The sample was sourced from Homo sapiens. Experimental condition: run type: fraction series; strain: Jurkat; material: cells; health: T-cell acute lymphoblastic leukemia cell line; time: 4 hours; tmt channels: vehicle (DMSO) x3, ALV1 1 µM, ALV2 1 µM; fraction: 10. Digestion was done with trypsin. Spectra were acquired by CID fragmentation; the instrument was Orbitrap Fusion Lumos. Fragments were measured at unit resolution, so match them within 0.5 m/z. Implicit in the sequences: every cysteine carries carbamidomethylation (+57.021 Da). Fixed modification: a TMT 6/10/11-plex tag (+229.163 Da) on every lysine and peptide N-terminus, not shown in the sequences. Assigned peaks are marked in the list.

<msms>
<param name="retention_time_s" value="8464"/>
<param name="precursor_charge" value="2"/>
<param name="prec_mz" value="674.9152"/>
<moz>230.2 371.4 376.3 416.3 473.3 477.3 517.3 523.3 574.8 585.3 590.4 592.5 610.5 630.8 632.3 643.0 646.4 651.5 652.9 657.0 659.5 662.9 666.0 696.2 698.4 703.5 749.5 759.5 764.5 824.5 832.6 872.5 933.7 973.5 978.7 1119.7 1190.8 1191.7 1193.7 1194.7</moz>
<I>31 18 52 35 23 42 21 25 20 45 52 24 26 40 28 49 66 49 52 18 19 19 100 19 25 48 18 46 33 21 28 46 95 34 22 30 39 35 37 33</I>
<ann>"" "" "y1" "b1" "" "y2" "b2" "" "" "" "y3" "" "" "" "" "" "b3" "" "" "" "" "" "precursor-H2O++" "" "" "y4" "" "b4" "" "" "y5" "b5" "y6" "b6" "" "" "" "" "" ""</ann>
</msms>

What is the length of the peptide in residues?
7 residues in total.

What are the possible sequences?
WTEILTK, probability 99%

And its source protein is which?
Transcription termination factor 1 (TTF1, Q15361), residues 741 to 747.